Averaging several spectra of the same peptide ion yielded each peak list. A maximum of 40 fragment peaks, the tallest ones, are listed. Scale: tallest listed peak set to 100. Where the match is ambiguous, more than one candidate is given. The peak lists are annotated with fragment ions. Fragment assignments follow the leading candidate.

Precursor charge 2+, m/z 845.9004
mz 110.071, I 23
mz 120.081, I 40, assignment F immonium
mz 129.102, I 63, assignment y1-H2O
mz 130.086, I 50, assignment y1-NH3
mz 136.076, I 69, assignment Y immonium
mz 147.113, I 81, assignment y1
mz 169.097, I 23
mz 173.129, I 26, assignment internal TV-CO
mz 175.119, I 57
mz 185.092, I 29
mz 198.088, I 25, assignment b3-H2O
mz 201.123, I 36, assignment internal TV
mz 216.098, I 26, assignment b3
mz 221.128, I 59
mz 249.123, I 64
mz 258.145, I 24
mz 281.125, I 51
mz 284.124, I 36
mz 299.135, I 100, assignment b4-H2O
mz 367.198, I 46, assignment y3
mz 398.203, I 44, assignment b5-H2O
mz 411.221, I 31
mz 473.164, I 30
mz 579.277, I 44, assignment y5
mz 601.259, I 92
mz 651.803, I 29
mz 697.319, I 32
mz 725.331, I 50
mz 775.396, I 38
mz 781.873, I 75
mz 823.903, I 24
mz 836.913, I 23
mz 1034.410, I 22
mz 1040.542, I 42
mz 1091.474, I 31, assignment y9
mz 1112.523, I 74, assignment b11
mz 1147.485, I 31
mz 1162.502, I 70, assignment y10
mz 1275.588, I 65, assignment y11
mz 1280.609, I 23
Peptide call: GGTTVIAFVEDPDGYK with a sodium ion in place of a proton (+21.982 Da) (unlocalised) (90%)
Protein: Lactoylglutathione lyase (gloA, P0AC81); Location: 105-120; Organism: Escherichia coli

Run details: The material is from Escherichia coli. Fragmentation mode: HCD.